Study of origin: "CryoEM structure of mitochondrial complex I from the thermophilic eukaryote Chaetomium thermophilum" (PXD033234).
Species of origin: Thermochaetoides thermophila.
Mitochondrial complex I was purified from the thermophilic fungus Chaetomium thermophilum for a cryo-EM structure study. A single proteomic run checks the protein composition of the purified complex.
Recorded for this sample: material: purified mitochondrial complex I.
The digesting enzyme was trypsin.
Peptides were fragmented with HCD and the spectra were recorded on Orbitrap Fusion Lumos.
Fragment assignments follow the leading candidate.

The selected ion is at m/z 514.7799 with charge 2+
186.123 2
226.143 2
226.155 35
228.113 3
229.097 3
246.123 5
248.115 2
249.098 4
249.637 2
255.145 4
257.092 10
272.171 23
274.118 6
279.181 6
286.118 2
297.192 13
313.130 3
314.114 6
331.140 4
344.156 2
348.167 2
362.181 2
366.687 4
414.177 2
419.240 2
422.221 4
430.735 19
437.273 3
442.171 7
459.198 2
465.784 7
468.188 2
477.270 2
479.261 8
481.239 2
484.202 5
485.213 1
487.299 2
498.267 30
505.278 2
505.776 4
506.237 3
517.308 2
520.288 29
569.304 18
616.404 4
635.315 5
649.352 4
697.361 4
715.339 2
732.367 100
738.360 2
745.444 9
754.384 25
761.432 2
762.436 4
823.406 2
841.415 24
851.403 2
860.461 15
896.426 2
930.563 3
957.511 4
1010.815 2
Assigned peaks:
y3 +PFR: 419.240
y4 +T: 520.288
y5 +D: 635.315
y6 +P: 732.367
y6^2+: 366.687
y7 +K: 860.461
y7^2+: 430.735
y8 +P: 957.511
y8^2+: 479.261
b3 +APK: 297.192
y6-NH3: 715.339
y7-NH3^2+: 422.221
b3-H2O: 279.181
precursor-H2O^2+: 505.776
internal-PK: 226.155
Ranking: {"APKPDTPFR": 0.99}
Chemical formula: C47H73N13O13; Share of listed intensity explained: 48%; Bonds covered: 6 of 8; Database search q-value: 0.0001; Species: Chaetomium thermophilum; Observed mass: 1027.545 Da; Residues the ladder does not order: P7-R9